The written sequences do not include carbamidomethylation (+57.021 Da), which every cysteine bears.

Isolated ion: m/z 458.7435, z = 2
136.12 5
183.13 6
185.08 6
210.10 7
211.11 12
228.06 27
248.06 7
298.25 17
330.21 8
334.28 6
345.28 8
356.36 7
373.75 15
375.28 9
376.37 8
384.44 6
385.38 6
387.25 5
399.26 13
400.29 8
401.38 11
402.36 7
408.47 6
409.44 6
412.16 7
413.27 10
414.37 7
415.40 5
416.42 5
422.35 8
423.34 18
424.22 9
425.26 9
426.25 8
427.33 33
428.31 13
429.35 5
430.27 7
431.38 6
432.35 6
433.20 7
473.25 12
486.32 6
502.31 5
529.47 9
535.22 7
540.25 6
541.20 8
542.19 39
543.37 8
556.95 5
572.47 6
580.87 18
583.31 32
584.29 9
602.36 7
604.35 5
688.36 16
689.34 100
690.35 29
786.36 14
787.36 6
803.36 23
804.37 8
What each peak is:
185.08  y(1) +R(+10.01)
298.25  y(2) +L
427.33  y(3) +E
542.19  y(4) +D
689.34  y(5) +F
803.36  y(6) +N
228.06  b(2) +LN
375.28  b(3) +F
786.36  y(6)-17
210.10  b(2)-18
211.11  b(2)-17
473.25  b(4)-17
602.36  b(5)-17
428.31  y(3) 13C
543.37  y(4) 13C
690.35  y(5) 13C
787.36  y(6)-17 13C
804.37  y(6) 13C
Matches:
1) LNFDELR(+10.01) | secure, 99%
Modified residues: a heavy SILAC label on R7 | Formula: C34[13C]6H63N7[15N]4O13 | Calculated mass: 915.4690 Da | Error: +3.8 ppm | Intensity explained: 49% | Backbone bonds with an ion: 6 of 6 | Protein: Polycystin-2 (PKD2, Q13563) | Species: Homo sapiens | Neutral mass: 915.472 Da | Residues the ladder does not order: none

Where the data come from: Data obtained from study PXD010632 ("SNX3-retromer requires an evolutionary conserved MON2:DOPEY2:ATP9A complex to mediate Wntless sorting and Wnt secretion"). Sample species: Homo sapiens. Conditions of this sample: strain: RPE-1; material: cell lysate; extract: GFP nanotrap immunoprecipitation; silac channels: GFP (light), GFP-SNX3 (medium), GFP-SNX12 (heavy). The proteins underwent trypsin digestion. Tandem mass spectra were obtained on LTQ Orbitrap Velos by means of CID fragmentation. Fragments were measured at unit resolution, so match them within 0.5 m/z.